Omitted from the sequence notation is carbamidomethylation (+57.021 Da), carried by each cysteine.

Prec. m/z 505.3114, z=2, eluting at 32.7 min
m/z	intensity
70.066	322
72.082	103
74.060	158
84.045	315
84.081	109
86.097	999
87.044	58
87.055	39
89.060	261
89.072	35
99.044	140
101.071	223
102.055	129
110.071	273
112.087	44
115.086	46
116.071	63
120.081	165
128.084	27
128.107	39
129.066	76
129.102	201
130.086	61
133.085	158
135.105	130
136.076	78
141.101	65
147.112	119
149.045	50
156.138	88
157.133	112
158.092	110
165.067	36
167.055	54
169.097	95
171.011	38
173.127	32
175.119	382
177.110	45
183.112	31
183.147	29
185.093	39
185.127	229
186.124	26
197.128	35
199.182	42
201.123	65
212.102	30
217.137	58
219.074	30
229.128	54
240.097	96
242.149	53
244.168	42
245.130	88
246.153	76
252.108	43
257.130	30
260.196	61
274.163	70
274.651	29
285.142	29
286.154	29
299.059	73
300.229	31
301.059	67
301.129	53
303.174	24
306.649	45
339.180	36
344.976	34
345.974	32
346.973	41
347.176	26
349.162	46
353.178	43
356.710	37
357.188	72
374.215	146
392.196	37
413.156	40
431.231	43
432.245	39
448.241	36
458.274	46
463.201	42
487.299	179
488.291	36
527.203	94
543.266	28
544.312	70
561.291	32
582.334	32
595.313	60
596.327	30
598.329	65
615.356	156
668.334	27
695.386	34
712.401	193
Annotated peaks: 175.119 y1, 303.174 y2, 431.231 y3, 544.312 y4, 615.356 y5, 712.401 y6, 356.710 y6^2+, 185.127 b2, 158.092 y1-NH3, 286.154 y2-NH3, 598.329 y5-NH3, 695.386 y6-NH3, 157.133 a2, 70.066 P immonium, 84.045 Q-NH3 immonium, 86.097 L/I immonium, 101.071 Q immonium, 112.087 R-NH3 immonium
Match: LALPALQQR (prob. 99%)
Modifications: none
Theoretical neutral mass: 1008.6080 Da
Mass error: +0.2 ppm
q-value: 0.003

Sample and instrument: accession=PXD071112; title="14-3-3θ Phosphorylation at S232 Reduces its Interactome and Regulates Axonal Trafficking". Taxon: Mus musculus. Digestion enzyme: trypsin. The mass spectrometer used was LTQ Orbitrap Velos, with HCD as the fragmentation method.